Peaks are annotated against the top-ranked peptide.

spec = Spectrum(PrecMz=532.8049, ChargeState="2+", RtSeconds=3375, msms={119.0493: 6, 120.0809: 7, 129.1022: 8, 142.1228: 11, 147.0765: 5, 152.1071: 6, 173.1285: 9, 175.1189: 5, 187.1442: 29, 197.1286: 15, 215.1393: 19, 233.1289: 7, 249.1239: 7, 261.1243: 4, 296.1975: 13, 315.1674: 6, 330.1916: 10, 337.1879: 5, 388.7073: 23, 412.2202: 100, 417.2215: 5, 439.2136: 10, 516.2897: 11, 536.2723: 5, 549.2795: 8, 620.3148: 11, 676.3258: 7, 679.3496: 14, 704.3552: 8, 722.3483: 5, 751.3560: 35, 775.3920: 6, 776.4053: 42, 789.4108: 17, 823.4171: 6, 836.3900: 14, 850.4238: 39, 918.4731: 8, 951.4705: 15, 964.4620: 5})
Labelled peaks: imm F (120.0809) | y1-H2O (129.1022) | y7++ (412.2202) | y7 (823.4171)
Candidates, best first: {"KIDTVVFDK": "60%"}
Neutral mass: 1063.595 Da
Further peaks fit a co-eluting peptide: LTVMAHPPAAG/2 at m/z 532.78, with y2 (147.0765) | b2 (215.1393) | y4 (315.1674) | y6 (549.2795) | y7 (620.3148) | y8 (751.3560) | y9 (850.4238) | y10 (951.4705)

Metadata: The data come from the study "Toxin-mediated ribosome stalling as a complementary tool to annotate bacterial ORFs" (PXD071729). Species: Mycobacterium tuberculosis H37Rv. The peptides result from digestion with trypsin. Instrument = Orbitrap Eclipse.